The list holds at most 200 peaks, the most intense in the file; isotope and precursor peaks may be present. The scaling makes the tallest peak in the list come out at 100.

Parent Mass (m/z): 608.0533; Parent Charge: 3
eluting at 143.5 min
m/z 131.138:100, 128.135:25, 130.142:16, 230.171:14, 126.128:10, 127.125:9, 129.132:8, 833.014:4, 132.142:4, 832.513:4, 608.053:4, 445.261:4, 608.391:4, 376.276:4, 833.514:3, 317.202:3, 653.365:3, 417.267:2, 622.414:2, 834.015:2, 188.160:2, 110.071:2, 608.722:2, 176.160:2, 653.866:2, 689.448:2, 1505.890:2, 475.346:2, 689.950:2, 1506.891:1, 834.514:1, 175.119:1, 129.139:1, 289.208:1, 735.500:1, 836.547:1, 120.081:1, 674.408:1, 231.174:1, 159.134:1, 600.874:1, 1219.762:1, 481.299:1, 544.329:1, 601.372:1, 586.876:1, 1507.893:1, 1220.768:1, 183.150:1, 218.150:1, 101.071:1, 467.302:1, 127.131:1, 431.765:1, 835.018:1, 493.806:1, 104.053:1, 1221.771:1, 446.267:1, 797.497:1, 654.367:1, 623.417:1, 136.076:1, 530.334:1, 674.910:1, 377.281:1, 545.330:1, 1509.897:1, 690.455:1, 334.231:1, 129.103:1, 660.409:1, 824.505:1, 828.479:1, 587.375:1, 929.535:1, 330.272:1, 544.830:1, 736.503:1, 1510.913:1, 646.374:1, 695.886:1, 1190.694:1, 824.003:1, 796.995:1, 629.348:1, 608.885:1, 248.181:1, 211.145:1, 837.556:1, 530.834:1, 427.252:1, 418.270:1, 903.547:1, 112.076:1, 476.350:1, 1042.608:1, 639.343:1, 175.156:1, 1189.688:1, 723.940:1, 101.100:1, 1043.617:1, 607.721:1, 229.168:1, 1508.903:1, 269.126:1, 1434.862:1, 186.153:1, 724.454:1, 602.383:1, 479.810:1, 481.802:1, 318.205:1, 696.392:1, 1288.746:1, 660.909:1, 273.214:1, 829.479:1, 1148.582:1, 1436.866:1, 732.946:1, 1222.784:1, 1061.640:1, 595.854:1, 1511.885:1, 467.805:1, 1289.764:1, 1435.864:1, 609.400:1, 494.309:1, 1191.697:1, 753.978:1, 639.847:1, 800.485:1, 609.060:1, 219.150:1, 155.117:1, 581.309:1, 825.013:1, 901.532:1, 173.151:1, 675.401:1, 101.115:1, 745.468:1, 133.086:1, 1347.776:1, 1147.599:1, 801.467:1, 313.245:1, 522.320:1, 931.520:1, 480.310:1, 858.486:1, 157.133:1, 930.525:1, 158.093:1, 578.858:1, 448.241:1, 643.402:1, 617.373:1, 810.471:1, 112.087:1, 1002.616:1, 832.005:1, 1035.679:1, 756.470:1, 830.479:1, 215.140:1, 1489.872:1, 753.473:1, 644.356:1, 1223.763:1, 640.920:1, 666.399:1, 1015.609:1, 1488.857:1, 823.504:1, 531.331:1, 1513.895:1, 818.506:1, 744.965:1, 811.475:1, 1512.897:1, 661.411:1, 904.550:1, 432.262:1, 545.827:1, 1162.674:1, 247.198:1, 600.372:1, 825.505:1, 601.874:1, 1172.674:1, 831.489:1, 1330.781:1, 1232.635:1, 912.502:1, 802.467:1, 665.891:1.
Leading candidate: (+229.16)-SQPSK(+229.16)TLFVK(+229.16) - 99%
Calculated mass: 1821.1333 Da; Backbone bonds with an ion: 9 of 9; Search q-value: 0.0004; Protein: Nucleolin (Ncl, P09405); Protein positions: 565-574; Taxon: Mus musculus; Order not fixed by the main ion series: none
Ion assignments: 376.276 y1; 475.346 y2; 622.414 y3; 735.500 y4; 836.547 y5; 640.920 y7 2+; 689.448 y8 2+; 753.473 y9 2+; 317.202 b1; 445.261 b2; 629.348 b4; 493.806 b5 2+; 544.329 b6 2+; 600.874 b7 2+; 674.408 b8 2+; 723.940 b9 2+; 744.965 y9-NH3 2+; 427.252 b2-H2O; 1330.781 b8-NH3; 665.891 b8-NH3 2+; 289.208 a1; 417.267 a2; 602.383 p-NH3 3+; 608.053 p 3+; 643.402 int(PSK(+229.16)T); 903.547 int(PSK(+229.16)TLF); 101.071 Q immonium; 120.081 F immonium; 230.171 cleaved tag; 126.128 reporter; 127.125 reporter; 127.131 reporter; 128.135 reporter; 129.132 reporter; 129.139 reporter; 130.142 reporter; 131.138 reporter; 132.142 reporter isotope; 231.174 cleaved tag isotope; 318.205 b1 isotope; 377.281 y1 isotope; 418.270 a2 isotope; 446.267 b2 isotope; 476.350 y2 isotope; 494.309 b5 2+ isotope; 544.830 b6 2+ isotope; 545.330 b6 2+ 2nd isotope; 545.827 b6 2+ 3rd isotope; 601.372 b7 2+ isotope; 601.874 b7 2+ 2nd isotope; 608.391 p 3+ isotope; 608.722 p 3+ 2nd isotope; 609.060 p 3+ 3rd isotope; 623.417 y3 isotope; 674.910 b8 2+ isotope; 689.950 y8 2+ isotope; 690.455 y8 2+ 2nd isotope; 736.503 y4 isotope; 745.468 y9-NH3 2+ isotope; 753.978 y9 2+ isotope; 837.556 y5 isotope; 904.550 int(PSK(+229.16)TLF) isotope

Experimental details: Material from Mus musculus was analysed. The study asks how a stem-loop in the 5' UTR of mouse Hoxa9 mRNA recruits ribosomes through rRNA expansion segment ES9S. RNA-protein complexes were pulled down with 4xS1m-aptamer fusion RNAs (Hoxa9 elements P3 and P4 in C3H/10T1/2 cell lysate; Hoxa9 IRES180 and an unrelated viral IRES in E11.5 embryo lysate) against an aptamer-only control, and quantified by TMT 6plex. Sample conditions: strain: C3H/10T1/2; material: cell lysate; extract: 4xS1m aptamer RNA pulldown, RNase A eluate. Protease: trypsin. Tandem mass spectra were obtained on LTQ Orbitrap Elite by means of HCD fragmentation.